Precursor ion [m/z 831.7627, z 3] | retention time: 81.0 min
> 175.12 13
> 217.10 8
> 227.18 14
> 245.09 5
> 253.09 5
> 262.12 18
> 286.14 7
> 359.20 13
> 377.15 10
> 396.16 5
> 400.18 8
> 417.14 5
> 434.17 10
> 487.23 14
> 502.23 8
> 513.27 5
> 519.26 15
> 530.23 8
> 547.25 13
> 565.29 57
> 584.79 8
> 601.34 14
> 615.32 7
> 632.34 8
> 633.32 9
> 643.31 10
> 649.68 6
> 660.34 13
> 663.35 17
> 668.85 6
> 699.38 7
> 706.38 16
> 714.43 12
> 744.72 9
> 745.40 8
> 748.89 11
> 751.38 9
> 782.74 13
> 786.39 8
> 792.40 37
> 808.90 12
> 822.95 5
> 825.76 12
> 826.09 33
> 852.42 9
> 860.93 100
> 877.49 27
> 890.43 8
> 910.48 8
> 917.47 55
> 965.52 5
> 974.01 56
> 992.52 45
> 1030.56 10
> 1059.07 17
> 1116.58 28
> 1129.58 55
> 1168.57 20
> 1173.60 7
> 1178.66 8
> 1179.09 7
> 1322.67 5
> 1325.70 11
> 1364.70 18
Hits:
1) FNDGLLIHSGNPVHDYIQQAVR (99%)
Elemental formula: C111H169N33O33
Error: +4.1 ppm
Matched intensity: 88%
Bonds covered: 17 of 21
Source protein: 40S ribosomal protein S3 (WBGene00114199, A0A454XWB4)
Taxon: Pristionchus pacificus
Measured neutral mass: 2492.266 Da
Stretches of unproven order: G10-N11, Q18-V21
Peak labels: 175.12 y1, 227.18 int. LL, 245.09 b2-NH3, 253.09 int. HD, 262.12 b2, 286.14 int. DGL, 377.15 b3, 396.16 int. HSGN, 400.18 int. NDGL, 417.14 b4-NH3, 434.17 b4, 519.26 b10-NH3++, 530.23 b5-NH3, 547.25 b5, 565.29 y9++, 584.79 b11++, 601.34 y5, 632.34 a6, 633.32 b12++, 643.31 b6-NH3, 660.34 b6, 663.35 y11++, 706.38 y19+++, 714.43 y6, 744.72 y20+++, 748.89 y13++, 751.38 b14++, 782.74 y21+++, 792.40 y14++, 808.90 b15++, 825.76 parent-H2O+++, 826.09 parent-NH3+++, 852.42 y15-NH3++, 860.93 y15++, 877.49 y7, 890.43 b16++, 910.48 b8, 917.47 y16++, 974.01 y17++, 992.52 y8, 1030.56 y18++, 1059.07 y19++, 1116.58 y20++, 1129.58 y9, 1168.57 b11, 1173.60 y21++, 1325.70 y11, 1364.70 b13

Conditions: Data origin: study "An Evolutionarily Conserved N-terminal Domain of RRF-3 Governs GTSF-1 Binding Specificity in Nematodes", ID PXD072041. Organisms in this study: Caenorhabditis briggsae and Pristionchus pacificus. Experimental condition: material: whole animals (gravid adults); genotype: wild type; treatment: IgG control (rabbit IgG); time: adult; extract: immunoprecipitation. Digested with trypsin. The mass spectrometer used was Q Exactive Plus, with HCD as the fragmentation method.